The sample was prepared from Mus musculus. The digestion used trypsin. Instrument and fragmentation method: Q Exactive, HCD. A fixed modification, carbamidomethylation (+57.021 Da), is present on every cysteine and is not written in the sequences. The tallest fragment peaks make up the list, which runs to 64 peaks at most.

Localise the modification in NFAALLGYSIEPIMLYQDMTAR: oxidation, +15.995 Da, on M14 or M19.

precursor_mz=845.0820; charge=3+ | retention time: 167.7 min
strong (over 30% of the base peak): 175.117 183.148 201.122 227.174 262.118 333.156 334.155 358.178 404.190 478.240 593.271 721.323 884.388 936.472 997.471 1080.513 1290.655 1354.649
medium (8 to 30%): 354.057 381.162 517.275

Site assignment: M14 (NFAALLGYSIEPIM[+15.9949]LYQDMTAR). Ion evidence (y6 at 721.323, y7 at 884.388 and y8 at 997.471) fits M14, not M19.

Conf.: strong, 90%
Marked peaks: 175.117 is y1, 478.240 is y4, 593.271 is y5, 721.323 is y6, 884.388 is y7, 997.471 is y8, 1354.649 is y11, 262.118 is b2, 333.156 is b3, 404.190 is b4, 517.275 is b5, 1080.513 is y9-CH4SO, 201.122 is int SI, 227.174 is int LL, 358.178 is int PIM[+15.9949]